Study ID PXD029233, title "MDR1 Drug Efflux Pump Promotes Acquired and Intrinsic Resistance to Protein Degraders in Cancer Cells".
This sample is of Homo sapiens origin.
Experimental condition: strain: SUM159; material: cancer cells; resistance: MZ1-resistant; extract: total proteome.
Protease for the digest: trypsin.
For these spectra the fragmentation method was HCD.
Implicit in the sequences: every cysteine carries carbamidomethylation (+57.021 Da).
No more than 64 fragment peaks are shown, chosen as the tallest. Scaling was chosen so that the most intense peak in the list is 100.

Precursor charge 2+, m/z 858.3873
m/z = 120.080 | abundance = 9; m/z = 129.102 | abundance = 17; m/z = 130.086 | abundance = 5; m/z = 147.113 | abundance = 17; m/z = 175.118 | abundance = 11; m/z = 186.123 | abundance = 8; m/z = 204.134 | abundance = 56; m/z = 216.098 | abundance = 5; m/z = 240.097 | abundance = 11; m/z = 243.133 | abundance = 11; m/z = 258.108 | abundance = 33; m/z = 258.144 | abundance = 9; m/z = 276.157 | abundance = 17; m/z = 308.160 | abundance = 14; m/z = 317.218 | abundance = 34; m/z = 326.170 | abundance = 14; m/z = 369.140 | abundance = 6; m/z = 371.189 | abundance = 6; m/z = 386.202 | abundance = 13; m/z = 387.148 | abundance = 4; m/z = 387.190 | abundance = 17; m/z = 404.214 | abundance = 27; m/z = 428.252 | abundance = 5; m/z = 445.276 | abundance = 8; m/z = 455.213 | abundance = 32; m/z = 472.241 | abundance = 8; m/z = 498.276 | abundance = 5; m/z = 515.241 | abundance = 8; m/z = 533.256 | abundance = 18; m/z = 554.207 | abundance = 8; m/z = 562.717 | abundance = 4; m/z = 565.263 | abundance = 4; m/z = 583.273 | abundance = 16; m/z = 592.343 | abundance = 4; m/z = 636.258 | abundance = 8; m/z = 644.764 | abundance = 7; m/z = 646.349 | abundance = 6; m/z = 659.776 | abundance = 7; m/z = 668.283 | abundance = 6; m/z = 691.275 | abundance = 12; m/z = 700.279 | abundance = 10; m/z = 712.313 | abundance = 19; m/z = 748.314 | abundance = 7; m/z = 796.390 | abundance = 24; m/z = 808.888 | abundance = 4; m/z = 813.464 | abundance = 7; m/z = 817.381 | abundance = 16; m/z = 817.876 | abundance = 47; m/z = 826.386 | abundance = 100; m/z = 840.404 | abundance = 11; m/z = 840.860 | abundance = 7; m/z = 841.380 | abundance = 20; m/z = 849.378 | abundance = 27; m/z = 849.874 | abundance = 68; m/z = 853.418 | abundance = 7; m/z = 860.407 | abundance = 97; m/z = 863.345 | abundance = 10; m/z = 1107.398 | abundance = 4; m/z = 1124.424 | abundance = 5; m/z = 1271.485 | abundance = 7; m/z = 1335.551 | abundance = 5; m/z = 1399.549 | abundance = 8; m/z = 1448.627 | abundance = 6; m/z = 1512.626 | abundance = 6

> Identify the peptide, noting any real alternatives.
* QSSSSRDDNM(ox)FQIGK: very high

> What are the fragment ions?
* 826.386 = parent-CH4SO^2
* 849.874 = parent-NH3^2
* 204.134 = y_2
* 317.218 = y_3
* 849.378 = parent-H2O^2
* 129.102 = y_1-H2O
* 147.113 = y_1
* 691.275 = b_12-H2O^2
* 700.279 = b_12^2
* 863.345 = b_8
* 120.080 = imm F
* 186.123 = y_2-H2O
* 1399.549 = b_12
* 554.207 = b_10-NH3^2
* 445.276 = y_4
* 748.314 = b_7
* 1271.485 = b_11
* 853.418 = y_7
* 1512.626 = b_13
* 1448.627 = b_13-CH4SO
* 1124.424 = b_10
* 130.086 = y_1-NH3
* 428.252 = y_4-NH3
* 216.098 = b_2
* 1335.551 = b_12-CH4SO
* 592.343 = y_5
* 1107.398 = b_10-NH3
* 562.717 = b_10^2

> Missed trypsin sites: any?
The count is 1, after R6.